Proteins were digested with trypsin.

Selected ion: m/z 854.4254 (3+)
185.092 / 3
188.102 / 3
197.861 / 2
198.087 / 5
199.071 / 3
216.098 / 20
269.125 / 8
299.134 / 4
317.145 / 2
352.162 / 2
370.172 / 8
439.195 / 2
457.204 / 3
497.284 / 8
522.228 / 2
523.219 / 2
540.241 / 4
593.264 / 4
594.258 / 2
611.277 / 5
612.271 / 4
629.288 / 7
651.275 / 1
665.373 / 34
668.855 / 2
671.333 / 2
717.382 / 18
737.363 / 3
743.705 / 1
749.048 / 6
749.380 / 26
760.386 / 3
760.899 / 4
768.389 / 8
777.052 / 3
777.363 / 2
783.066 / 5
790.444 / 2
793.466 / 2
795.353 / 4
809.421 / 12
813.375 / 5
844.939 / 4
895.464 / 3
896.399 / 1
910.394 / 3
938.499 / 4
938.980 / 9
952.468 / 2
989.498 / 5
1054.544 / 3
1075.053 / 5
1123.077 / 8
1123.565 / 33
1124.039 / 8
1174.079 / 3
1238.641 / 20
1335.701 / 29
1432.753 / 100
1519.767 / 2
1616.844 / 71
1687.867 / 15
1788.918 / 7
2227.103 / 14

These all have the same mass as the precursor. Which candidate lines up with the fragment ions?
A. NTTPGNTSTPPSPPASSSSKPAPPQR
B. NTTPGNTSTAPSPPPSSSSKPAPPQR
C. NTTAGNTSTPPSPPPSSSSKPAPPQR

Option: B; peptide: NTTPGNTSTAPSPPPSSSSKPAPPQR. Number of matched b and y ions: 10 for A, 16 for B and 13 for C.

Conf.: 99%
Ions assigned: 185.092 = internal PS; 188.102 = a2; 198.087 = b2-H2O; 199.071 = b2-NH3; 216.098 = b2; 269.125 = internal PGN; 299.134 = b3-H2O; 317.145 = b3; 370.172 = internal TPGN; 457.204 = internal PGNTS; 497.284 = y4; 665.373 = y6; 749.048 = y23³⁺; 760.386 = y15²⁺; 793.466 = y7; 938.499 = y19²⁺; 1054.544 = y10; 1123.077 = y23²⁺; 1123.565 = y11-H2O; 1238.641 = y12; 1335.701 = y13; 1432.753 = y14; 1519.767 = y15; 1616.844 = y16; 1687.867 = y17; 1788.918 = y18; 2227.103 = y23-H2O